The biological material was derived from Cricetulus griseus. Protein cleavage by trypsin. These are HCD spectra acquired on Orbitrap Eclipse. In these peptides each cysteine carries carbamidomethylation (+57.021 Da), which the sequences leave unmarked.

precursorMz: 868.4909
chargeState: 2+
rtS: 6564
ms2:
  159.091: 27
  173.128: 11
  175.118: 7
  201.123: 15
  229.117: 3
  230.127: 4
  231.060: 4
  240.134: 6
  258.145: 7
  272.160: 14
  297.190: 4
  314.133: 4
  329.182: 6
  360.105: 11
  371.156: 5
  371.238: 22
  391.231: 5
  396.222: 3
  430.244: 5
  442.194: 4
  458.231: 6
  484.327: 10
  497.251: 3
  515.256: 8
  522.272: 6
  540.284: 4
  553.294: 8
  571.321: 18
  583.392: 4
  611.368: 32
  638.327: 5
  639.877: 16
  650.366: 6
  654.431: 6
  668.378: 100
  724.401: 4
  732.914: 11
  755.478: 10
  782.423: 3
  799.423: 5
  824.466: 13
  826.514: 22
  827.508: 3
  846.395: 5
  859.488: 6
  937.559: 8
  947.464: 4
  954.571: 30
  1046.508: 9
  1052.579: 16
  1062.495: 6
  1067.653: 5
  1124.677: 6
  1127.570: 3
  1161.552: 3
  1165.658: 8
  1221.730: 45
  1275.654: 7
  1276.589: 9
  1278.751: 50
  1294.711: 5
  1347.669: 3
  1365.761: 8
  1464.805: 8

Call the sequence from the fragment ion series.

Precursor: m/z 868.4909; charge: 2+; neutral mass: 1734.967 Da.

The y ions, taken from the C-terminus, build up from water plus a proton (19.018):
y1 175.118: +156.100 = R
y3 371.238: +196.120 = possibly P + V
y4 484.327: +113.089 = L/I
y5 583.392: +99.065 = V
y6 654.431: +71.039 = A
y7 755.478: +101.047 = T
y8 826.514: +71.036 = A
y9 954.571: +128.057 = Q
y10 1067.653: +113.082 = L/I
y11 1124.677: +57.024 = G
y12 1221.730: +97.053 = P
y13 1278.751: +57.021 = G
Mass difference, last y ion to MH+: 457.22 = a stretch of undetermined residues

b series, N-terminal residue first, counted from a proton (1.007):
b2 201.123: +200.116 = possibly L/I + S, or T + V
b3 272.160: +71.037 = A
b5 515.256: +243.096 = possibly D + Q, or E + N, or G + W
b(n) 782.423: +267.167 = a stretch of undetermined residues
b(n) 1365.761: +583.338 = a stretch of undetermined residues
What is left from the last b ion to MH+ less water: 352.20 = a stretch of undetermined residues

The complement of y 1278.751 lies 186.07 from b 272.160: W

Reading, N- to C-terminus: <200.116>AWGPGLQATAVL<196.120>R (unresolved stretches are given as masses). Leu and Ile weigh the same, so both are written L.

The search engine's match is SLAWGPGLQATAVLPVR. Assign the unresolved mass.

SL weighs 200.116, for the gap of 200.116.
PV weighs 196.121, for the gap of 196.120.
The peptide's calculated mass is 1734.978 Da.

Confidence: 99%
Peak annotations: 1278.751 (y13); 1221.730 (y12); 611.368 (y12++); 954.571 (y9); 159.091 (imm W); 371.238 (y3); 826.514 (y8); 639.877 (y13++); 201.123 (b2); 272.160 (b3); 732.914 (y14++); 173.128 (a2); 755.478 (y7); 484.327 (y4); 515.256 (b5); 937.559 (y9-NH3); 1365.761 (b14); 175.118 (y1); 654.431 (y6); 859.488 (precursor-H2O++); 1124.677 (y11); 1067.653 (y10); 583.392 (y5); 724.401 (y14-NH3++); 497.251 (b5-H2O); 782.423 (b8); 396.222 (internal-PGLQ)
Probable second peptide in the scan: LGSIAEIDLGVPPPVMK (2+, m/z 868.48): 258.145 (b3); 668.378 (y6); 799.423 (b8); 824.466 (y8); 1052.579 (y10); 1165.658 (y11); 1294.711 (y12)